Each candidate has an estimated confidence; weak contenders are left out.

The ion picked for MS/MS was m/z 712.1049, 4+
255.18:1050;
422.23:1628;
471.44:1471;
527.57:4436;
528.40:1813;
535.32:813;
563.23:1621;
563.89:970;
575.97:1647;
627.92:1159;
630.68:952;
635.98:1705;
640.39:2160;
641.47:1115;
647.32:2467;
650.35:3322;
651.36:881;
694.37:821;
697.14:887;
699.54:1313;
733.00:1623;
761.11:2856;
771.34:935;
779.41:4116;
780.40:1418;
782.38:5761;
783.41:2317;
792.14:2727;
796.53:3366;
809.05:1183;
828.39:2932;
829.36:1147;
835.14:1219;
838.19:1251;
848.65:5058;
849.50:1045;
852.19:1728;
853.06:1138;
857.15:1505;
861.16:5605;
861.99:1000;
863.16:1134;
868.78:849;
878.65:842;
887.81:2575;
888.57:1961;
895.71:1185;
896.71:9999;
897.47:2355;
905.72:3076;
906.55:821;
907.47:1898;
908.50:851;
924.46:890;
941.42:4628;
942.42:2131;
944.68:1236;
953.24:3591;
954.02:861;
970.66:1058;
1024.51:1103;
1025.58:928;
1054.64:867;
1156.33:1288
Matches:
* IQENVEDILAEAKEINEQEDLSTSK, very strong
Theoretical neutral mass: 2844.3876 Da | Precursor mass error: +1.0 ppm | Residues whose order the peaks leave open: I1-D7, S22-K25
Labelled peaks:
422.23  y4
535.32  y5
650.35  y6
779.41  y7
907.47  y8
575.97  y10^2+
697.14  y12^2+
761.11  y13^2+
796.53  y14^2+
861.16  y15^2+
896.71  y16^2+
953.24  y17^2+
828.39  b7
941.42  b8
1054.64  b9
792.14  b14^2+
848.65  b15^2+
905.72  b16^2+
1156.33  b20^2+
924.46  b8-NH3
651.36  y6 isotope
780.40  y7 isotope
829.36  b7 isotope
908.50  y8 isotope
942.42  b8 isotope

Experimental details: Sample origin: Clostridioides difficile 050-P50-2011. The study examines how Clostridioides difficile adapts to iron limitation and what role the ferric uptake regulator Fur plays, using transcriptomics, proteomics and metabolomics. Wild type and a fur mutant were grown in minimal medium with low (0.2 µM) or high (15 µM) iron and harvested in exponential phase. Sample details: material: cells (cytoplasmic proteome); genotype: wild type; treatment: low iron; dose: 0.2 µM iron; time: exponential growth phase; medium: Clostridium difficile minimal medium (CDMM). Proteins were digested with trypsin. The spectra come from LTQ Orbitrap Elite, and fragmentation was by CID. Fragment masses are of low resolution, good to about 0.5 m/z.